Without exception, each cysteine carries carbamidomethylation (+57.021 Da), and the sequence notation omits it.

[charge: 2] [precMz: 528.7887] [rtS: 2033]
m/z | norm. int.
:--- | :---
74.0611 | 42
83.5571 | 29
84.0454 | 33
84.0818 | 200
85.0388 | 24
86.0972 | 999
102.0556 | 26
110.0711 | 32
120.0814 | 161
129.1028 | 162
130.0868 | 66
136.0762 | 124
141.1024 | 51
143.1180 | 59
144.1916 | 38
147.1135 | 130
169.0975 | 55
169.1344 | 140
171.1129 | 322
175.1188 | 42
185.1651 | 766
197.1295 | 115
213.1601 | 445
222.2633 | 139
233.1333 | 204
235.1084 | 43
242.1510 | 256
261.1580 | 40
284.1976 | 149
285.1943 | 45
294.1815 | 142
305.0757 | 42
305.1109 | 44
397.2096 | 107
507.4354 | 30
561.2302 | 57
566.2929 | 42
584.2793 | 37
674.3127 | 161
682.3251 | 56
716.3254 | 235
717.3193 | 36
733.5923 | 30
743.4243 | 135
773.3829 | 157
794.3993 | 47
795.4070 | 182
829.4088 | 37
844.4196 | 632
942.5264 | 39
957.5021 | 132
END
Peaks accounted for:
y1 +K	147.1135
y3 +GG	261.1580
y5 +YD(na)	561.2302
y6 +L	674.3127
y7 +V	773.3829
y8 +A	844.4196
y9 +L	957.5021
b2 +VL	213.1601
b3 +A	284.1976
y1-H2O	129.1028
y1-NH3	130.0868
a2	185.1651
internal AV-CO	143.1180
internal AV	171.1129
imm. K-NH3	84.0818
imm. L/I	86.0972
imm. Y	136.0762
ID: VLAVLYDGGK with a sodium ion in place of a proton (+21.982 Da); the site is not settled
Match confidence: 0.90
Source protein: Formate dehydrogenase (SMACR_02657, A0A8S9A2M9); Residues: 77-86

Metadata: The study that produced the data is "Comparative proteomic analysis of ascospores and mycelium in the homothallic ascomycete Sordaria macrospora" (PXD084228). The sample was prepared from Sordaria macrospora. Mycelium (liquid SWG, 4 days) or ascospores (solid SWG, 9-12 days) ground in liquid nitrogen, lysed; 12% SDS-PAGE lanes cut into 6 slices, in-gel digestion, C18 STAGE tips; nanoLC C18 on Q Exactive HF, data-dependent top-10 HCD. The proteins had been digested by trypsin. Instrument used: Q Exactive HF. Fragmentation used: HCD.